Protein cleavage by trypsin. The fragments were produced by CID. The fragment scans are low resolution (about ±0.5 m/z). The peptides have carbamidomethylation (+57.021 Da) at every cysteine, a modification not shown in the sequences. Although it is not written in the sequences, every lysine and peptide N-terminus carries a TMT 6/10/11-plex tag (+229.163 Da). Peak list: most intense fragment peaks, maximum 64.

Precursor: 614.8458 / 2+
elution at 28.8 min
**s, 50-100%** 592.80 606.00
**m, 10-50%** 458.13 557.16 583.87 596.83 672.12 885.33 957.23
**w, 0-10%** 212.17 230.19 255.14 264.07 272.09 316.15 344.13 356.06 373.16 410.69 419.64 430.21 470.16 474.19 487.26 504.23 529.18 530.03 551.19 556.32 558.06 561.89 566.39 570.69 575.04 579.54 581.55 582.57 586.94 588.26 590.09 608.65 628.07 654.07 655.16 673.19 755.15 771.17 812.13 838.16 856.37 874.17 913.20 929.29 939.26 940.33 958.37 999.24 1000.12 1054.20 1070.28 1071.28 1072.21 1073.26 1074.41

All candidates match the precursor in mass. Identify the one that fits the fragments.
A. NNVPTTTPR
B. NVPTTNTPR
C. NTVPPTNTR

Answer: A (NNVPTTTPR).

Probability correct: 99%
Matched peaks:
* 255.14 = y2-NH3
* 272.09 = y2
* 344.13 = b1
* 430.21 = a2
* 458.13 = b2
* 529.18 = a3
* 557.16 = b3
* 575.04 = y5
* 606.00 = p-H2O++
* 672.12 = y6
* 673.19 = y6 M+1
* 755.15 = b5
* 771.17 = y7
* 856.37 = b6
* 885.33 = y8
* 939.26 = b7-H2O
* 957.23 = b7
* 958.37 = b7 M+1